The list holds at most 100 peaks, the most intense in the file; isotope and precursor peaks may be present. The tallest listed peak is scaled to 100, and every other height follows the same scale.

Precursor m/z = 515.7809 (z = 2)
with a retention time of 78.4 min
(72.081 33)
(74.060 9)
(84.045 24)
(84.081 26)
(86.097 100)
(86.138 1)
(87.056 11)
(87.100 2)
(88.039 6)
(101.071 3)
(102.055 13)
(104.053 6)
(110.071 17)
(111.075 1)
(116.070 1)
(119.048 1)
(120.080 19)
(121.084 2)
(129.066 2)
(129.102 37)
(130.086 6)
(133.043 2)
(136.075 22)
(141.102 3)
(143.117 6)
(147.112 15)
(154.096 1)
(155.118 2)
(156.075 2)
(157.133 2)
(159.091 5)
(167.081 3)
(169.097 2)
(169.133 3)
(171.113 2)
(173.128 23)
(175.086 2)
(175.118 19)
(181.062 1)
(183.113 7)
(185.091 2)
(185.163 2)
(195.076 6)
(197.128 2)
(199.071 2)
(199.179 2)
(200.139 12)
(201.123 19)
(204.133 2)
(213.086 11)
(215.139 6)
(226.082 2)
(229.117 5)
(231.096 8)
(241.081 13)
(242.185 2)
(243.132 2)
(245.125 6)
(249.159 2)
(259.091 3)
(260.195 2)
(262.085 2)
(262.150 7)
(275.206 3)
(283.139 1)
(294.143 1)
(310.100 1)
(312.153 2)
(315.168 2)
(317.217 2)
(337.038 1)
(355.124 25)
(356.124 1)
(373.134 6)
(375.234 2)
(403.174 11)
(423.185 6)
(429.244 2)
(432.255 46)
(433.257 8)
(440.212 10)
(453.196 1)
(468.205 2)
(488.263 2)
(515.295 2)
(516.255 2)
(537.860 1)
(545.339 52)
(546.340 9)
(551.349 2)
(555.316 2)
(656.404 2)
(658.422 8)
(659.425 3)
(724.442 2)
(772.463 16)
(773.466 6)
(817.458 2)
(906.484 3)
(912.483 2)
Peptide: EENILGLSR - 99%
Monoisotopic mass: 1029.5455 Da; Precursor error: +1.7 ppm; Matched intensity: 55%; Precursor neutral mass: 1029.547 Da; Residues the ladder does not order: none
Matched peaks:
84.045  immonium E-18
86.097  immonium L/I
87.056  immonium N
87.100  immonium L/I M+1
102.055  a1
143.117  internal-LG-28
171.113  internal-LG
173.128  internal-LS-28
175.118  y1
183.113  internal-LS-18
201.123  internal-LS
231.096  a2
241.081  b2-18
245.125  y2-17
259.091  b2
262.150  y2
355.124  b3-18
356.124  b3-18 M+1
373.134  b3
375.234  y3
432.255  y4
433.257  y4 M+1
468.205  b4-18
545.339  y5
546.340  y5 M+1
658.422  y6
659.425  y6 M+1
772.463  y7
773.466  y7 M+1

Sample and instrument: The sample derives from Mytilus edulis. Experimental condition: material: digestive gland mitochondria; extract: phosphoprotein enrichment; treatment: normoxic control. The proteins were cleaved with trypsin. Acquired on Q Exactive.